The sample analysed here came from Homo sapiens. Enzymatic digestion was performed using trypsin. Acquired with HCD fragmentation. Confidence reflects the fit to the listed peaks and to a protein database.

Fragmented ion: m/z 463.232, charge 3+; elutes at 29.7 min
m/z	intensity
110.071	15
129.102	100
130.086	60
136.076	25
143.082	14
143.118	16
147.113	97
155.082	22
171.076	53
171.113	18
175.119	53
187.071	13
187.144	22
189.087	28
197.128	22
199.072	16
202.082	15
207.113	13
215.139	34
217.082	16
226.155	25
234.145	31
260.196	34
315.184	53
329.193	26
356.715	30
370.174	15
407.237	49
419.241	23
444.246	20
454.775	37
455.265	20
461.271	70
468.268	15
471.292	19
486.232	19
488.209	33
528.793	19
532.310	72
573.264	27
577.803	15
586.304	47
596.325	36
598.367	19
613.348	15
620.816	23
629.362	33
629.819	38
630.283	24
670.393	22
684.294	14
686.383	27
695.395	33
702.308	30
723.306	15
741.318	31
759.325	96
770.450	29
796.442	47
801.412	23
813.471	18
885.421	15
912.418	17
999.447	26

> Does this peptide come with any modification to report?
Yes: acetylation on the N-terminus.

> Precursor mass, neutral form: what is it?
Evaluating 3 × (m/z − 1.00728) gives 1386.674 Da.

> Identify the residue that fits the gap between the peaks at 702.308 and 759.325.
The gap is 57.017, which matches glycine (G), residue mass 57.021.

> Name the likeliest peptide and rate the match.
(+42.01)-SSDRVDGPASNLK (99%)

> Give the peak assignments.
- y1-H2O, 129.102
- y1, 147.113
- b7, 759.325
- y5, 532.310
- y4, 461.271
- y1-NH3, 130.086
- y6²⁺, 315.184
- y11²⁺, 586.304
- y12²⁺, 629.819
- y2, 260.196
- y6, 629.362
- b4, 488.209
- b7-H2O, 741.318
- b6, 702.308
- a2, 189.087
- y7, 686.383
- y8, 801.412
- y12-H2O²⁺, 620.816
- int. GP, 155.082
- y4-NH3, 444.246
- int. DRVD, 486.232
- y10²⁺, 528.793
- b2-H2O, 199.072
- b2, 217.082
- int. SN, 202.082
- int. PASN, 370.174
- b6-H2O, 684.294

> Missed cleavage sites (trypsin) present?
The missed-cleavage count is 1, with no cut after R4.